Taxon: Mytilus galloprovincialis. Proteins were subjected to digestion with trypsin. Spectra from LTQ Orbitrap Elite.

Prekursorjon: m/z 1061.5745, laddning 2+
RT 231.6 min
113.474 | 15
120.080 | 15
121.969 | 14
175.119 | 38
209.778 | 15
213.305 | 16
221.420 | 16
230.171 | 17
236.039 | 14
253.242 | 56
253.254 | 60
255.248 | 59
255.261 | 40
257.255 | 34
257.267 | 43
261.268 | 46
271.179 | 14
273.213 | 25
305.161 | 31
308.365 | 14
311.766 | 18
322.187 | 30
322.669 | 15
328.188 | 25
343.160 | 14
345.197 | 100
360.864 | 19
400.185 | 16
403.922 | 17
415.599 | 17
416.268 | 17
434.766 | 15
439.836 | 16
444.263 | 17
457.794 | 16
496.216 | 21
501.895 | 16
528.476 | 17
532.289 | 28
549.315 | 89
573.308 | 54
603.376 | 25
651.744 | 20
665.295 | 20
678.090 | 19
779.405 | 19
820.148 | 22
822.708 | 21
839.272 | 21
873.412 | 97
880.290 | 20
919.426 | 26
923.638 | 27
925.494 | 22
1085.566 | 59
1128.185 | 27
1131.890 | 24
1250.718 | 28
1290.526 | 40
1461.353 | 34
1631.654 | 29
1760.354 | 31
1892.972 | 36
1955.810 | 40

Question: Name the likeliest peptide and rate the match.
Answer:
1. [TMT6plex]-DVEGQDVLLFIDNIFR [secure, 99%]

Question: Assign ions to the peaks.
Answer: 175.119 (y1); 322.187 (y2); 549.315 (y4); 345.197 (b1); 444.263 (b2); 573.308 (b3); 873.412 (b6); 1085.566 (b8); 305.161 (y2-NH3); 532.289 (y4-NH3); 416.268 (a2); 328.188 (int. DVL); 343.160 (int. QDV); 400.185 (int. GQDV); 120.080 (immonium F); 230.171 (whole tag)

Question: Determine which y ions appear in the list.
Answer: y1, y2 and y4.

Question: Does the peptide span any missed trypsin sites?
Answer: No missed sites.

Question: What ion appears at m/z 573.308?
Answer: The identity of the m/z 573.308 peak is b3: the first 3 residues (DVE), charge 1+.